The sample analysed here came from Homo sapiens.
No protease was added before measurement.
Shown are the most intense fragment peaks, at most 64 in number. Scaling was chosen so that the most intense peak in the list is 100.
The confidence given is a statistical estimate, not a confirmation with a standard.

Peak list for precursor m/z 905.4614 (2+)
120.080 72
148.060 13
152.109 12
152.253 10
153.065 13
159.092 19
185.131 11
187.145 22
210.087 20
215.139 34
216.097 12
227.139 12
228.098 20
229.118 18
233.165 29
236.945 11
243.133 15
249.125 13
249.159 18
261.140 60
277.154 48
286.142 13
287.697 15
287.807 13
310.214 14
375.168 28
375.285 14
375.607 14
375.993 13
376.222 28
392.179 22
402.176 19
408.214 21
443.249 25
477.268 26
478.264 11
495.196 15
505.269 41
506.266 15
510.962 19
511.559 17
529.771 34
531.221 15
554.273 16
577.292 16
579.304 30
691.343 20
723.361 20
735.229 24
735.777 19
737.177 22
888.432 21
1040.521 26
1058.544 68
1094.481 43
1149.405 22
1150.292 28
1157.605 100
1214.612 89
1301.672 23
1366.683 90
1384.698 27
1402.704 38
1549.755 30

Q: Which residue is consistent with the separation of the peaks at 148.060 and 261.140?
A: The spacing of 113.080 matches leucine or isoleucine (L/I), whose residue mass is 113.084.

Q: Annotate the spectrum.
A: y(1) at 148.06, y(2) at 261.14, y(3) at 408.21, b(2) at 215.14, b(4) at 443.25, b(10) at 1058.54, b(10)++ at 529.77, b(11) at 1157.61, b(11)++ at 579.30, b(12) at 1214.61, b(13) at 1301.67, b(14) at 1402.70, b(15) at 1549.76, y(2)-H2O at 243.13, b(3)-H2O at 310.21, b(5)-H2O at 554.27, b(10)-H2O at 1040.52, b(14)-H2O at 1384.70, a(2) at 187.15, ID internal at 229.12, TF internal at 249.13, imm(F) at 120.08

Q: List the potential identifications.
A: LTIDEKGTEAVGSTFLE [99%]

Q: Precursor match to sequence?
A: Against the calculated m/z of 905.4595, the error is +2.1 ppm.

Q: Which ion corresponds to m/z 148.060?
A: m/z 148.060, ion y(1), the last residue (E), charge 1+.

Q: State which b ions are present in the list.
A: b2, b4, b10, b11, b12, b13, b14 and b15.